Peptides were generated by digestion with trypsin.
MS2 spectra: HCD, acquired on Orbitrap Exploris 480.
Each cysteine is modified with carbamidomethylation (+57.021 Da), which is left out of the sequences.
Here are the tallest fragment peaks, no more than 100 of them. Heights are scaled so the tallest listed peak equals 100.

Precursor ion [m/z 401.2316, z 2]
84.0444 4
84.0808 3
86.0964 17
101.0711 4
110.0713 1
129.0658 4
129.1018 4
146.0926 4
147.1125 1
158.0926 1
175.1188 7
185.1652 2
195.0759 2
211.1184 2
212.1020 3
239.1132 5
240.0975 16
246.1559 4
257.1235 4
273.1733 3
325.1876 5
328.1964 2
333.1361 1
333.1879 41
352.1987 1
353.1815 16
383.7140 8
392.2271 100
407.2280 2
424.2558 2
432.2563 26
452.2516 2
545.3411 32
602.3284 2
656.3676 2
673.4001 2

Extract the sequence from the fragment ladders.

The precursor is at m/z 401.2316, its charge is 2+, and its neutral mass is 800.449 Da.

y ladder, read from the C-terminal end, beginning with water plus a proton (19.018):
y1 175.1188: +156.1010 = R
y2 246.1559: +71.0371 = A
y3 333.1879: +87.0320 = S
y4 432.2563: +99.0684 = V
y5 545.3411: +113.0848 = L/I
y6 673.4001: +128.0590 = Q
Step from the last y ion to MH+: 128.06 = Q

Match = QQLVSAR, mass (calc.) = 800.450 Da. The ladders do not distinguish L from I.

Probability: 99%
Annotated peaks: [(175.1188, "y1"), (246.1559, "y2"), (333.1879, "y3"), (432.2563, "y4"), (545.3411, "y5"), (273.1733, "y5^2"), (673.4001, "y6"), (257.1235, "b2"), (158.0926, "y1-NH3"), (656.3676, "y6-NH3"), (328.1964, "y6-H2O^2"), (239.1132, "b2-H2O"), (240.0975, "b2-NH3"), (352.1987, "b3-H2O"), (353.1815, "b3-NH3"), (452.2516, "b4-NH3"), (101.0711, "a1"), (392.2271, "parent-H2O^2"), (84.0444, "immonium Q-NH3"), (86.0964, "immonium L/I")]